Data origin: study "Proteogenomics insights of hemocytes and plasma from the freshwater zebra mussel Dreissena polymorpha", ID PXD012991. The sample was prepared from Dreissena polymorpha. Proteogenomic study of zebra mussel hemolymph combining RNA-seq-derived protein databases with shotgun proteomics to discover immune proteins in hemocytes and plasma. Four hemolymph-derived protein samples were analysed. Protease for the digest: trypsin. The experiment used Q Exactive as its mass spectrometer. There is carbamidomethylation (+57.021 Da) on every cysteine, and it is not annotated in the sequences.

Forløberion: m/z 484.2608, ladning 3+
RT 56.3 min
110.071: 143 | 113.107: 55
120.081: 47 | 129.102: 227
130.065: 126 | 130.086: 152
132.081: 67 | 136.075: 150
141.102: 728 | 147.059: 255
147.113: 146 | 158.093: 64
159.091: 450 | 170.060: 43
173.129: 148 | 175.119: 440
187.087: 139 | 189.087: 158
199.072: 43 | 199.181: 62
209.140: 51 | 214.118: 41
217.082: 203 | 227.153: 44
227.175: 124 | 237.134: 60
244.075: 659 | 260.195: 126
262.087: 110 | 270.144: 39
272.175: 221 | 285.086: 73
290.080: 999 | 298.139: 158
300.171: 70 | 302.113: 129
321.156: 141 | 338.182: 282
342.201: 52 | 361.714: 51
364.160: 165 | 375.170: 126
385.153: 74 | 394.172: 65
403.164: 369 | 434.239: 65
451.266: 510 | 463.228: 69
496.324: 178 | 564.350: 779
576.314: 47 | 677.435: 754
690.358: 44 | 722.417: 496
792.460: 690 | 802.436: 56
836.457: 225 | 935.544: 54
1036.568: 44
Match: IWDTVNPEHVLK
Estimated confidence: 99%
Modifications: none; Error: -0.7 ppm; Share of listed intensity explained: 22%; Bond coverage: 8 of 11; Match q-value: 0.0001; Protein match: Actin-interacting protein 1 (DPMN_067176, A0A9D4BL51); Residues: 85-96; Species: Dreissena polymorpha; Residues the ladder does not order: I1-W2, P7-E8, H9-V10
Explained peaks: 722.417 -> y6, 159.091 -> imm(W), 129.102 -> y1-H2O, 836.457 -> y7, 272.175 -> a2, 496.324 -> y4, 130.086 -> y1-NH3, 147.113 -> y1, 110.071 -> imm(H), 260.195 -> y2, 300.171 -> b2, 935.544 -> y8, 361.714 -> y6++, 576.314 -> y10++, 1036.568 -> y9